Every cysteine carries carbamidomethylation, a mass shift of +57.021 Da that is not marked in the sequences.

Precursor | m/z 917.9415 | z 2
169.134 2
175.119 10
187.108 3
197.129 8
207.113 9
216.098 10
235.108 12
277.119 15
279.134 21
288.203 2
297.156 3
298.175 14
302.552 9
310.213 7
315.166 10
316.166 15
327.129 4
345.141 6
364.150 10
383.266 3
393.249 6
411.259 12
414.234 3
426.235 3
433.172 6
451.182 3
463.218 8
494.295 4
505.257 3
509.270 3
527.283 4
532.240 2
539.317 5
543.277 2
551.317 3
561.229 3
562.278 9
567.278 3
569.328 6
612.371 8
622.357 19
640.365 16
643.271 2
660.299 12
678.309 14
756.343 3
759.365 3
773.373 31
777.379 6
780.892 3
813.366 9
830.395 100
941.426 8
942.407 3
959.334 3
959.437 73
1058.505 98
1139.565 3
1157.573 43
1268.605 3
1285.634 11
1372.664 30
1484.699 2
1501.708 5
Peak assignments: 175.119 y1 +R | 288.203 y2 +I | 505.257 y4 +GC | 562.278 y5 +G | 773.373 y7 +PN | 830.395 y8 +G | 959.437 y9 +E | 1058.505 y10 +V | 1157.573 y11 +V | 1285.634 y12 +Q | 1372.664 y13 +S | 1501.708 y14 +E | 187.108 b2 +VS | 463.218 b4 +FE | 678.309 b6 +SQ | 777.379 b7 +V | 756.343 y7-17 | 813.366 y8-17 | 941.426 y9-18 | 942.407 y9-17 | 1139.565 y11-18 | 1268.605 y12-17 | 316.166 b3-18 | 532.240 b5-18 | 660.299 b6-18 | 759.365 b7-18 | 207.113 int. SF-28 | 216.098 int. SQ | 235.108 int. SF | 277.119 int. FE | 297.156 int. SQV-18 | 315.166 int. SQV | 327.129 int. ESQ-18 | 345.141 int. ESQ | 364.150 int. SFE | 414.234 int. SQVV | 451.182 int. SFES
Best match: VSFESQVVEGPNGGCIR
Estimated probability: 0.99
Modified residues: only the fixed ones; Molecular formula: C77H123N23O27S; Calculated monoisotopic mass: 1833.8679 Da; Precursor error: +0.3 ppm; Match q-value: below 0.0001; Source protein: Bet v I/Major latex protein domain-containing protein (KK1_031062, A0A151RXK1); Observed mass: 1833.868 Da; Stretches of unproven order: V1-S2, P11-N12, G14-C15

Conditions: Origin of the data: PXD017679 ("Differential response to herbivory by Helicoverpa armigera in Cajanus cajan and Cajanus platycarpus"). This one is from Cajanus cajan. Leaf proteomes of pod borer susceptible Cajanus cajan and resistant wild relative Cajanus platycarpus are compared after Helicoverpa armigera herbivory. The design likely includes control and herbivore-fed leaves at time points such as 96 h. Sample conditions: material: leaf. Proteins were cut into peptides with trypsin. Mass spectrometer used: Q Exactive HF.